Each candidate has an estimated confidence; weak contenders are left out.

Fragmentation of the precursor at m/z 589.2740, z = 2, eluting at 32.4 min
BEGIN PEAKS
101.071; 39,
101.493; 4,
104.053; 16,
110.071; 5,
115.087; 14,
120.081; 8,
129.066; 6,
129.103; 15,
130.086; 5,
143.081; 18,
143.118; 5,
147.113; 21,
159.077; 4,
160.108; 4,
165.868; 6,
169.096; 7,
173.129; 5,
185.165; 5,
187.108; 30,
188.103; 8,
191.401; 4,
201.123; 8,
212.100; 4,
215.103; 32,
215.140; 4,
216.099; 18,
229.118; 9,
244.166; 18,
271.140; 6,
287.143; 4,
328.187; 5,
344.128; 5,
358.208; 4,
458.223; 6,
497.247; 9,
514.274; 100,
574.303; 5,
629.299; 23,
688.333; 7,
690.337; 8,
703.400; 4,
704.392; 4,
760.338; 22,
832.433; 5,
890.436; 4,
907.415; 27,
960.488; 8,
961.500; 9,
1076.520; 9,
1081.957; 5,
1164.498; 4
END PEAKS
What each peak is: 514.274 [y4], 629.299 [y5], 760.338 [y6], 907.415 [y7], 143.081 [b2], 271.140 [b3], 497.247 [y4-NH3], 115.087 [a2], 344.128 [int(MDP)], 101.071 [imm. Q], 104.053 [imm. M], 120.081 [imm. F]
Proposed peptide: AAQFMDPNQR, probability 0.99
Modified residues: none
Molecular formula: C49H76N16O16S
Calculated monoisotopic mass: 1176.5346 Da
Error: -1.0 ppm
Share of listed intensity explained: 47%
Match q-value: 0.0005
Source protein: BmyA protein (bmyA, Q70JZ8)
Protein positions: 750-759
Organism: Bacillus amyloliquefaciens
Precursor neutral mass: 1176.533 Da
Order not shown by the fragments: P7-R10

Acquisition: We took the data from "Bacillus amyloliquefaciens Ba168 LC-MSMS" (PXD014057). The sample was obtained from Bacillus amyloliquefaciens. Sample conditions: strain: Ba168 (CGMCC 6462); material: culture supernatant proteins; medium: inorganic nitrogen medium (glucose, ammonium sulfate); time: 72 h; extract: ammonium sulfate precipitate, tryptic digest. The digest was prepared with trypsin. Run on Q Exactive.